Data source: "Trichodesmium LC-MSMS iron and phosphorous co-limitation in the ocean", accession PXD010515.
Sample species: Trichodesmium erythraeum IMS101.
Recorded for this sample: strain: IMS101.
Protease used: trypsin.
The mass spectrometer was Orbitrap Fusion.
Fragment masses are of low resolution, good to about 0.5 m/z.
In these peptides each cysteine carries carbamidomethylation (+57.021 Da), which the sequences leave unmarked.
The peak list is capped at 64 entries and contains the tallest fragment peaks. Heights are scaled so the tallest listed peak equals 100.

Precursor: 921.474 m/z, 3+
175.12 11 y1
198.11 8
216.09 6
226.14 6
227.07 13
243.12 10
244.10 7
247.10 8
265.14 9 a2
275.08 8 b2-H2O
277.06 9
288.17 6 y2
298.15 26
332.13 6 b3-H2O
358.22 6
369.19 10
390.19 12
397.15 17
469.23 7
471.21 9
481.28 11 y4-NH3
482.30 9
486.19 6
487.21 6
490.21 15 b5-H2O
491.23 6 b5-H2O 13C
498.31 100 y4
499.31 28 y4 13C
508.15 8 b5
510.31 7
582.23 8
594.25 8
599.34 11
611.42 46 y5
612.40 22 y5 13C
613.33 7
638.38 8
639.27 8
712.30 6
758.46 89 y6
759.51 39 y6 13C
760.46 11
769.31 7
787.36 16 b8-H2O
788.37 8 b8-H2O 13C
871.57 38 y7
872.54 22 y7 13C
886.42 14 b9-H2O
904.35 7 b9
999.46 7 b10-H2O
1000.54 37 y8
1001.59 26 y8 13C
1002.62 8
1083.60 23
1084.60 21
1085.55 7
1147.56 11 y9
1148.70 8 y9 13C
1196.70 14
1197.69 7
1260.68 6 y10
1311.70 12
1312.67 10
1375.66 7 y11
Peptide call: EYGGTPEAVLQNQDLM[Oxidation]ELFLPILR 0.99
PTMs: oxidation on M16
Formula: C124H196N30O39S
Share of listed intensity explained: 63%
Source protein: Thioesterase (Tery_1343, Q116B6)
Location: 150-173
Protein's organism: Trichodesmium erythraeum
Neutral mass: 2761.400 Da
Residues whose order the peaks leave open: E1-T5, P6-V9, L10-Q13, P21-I22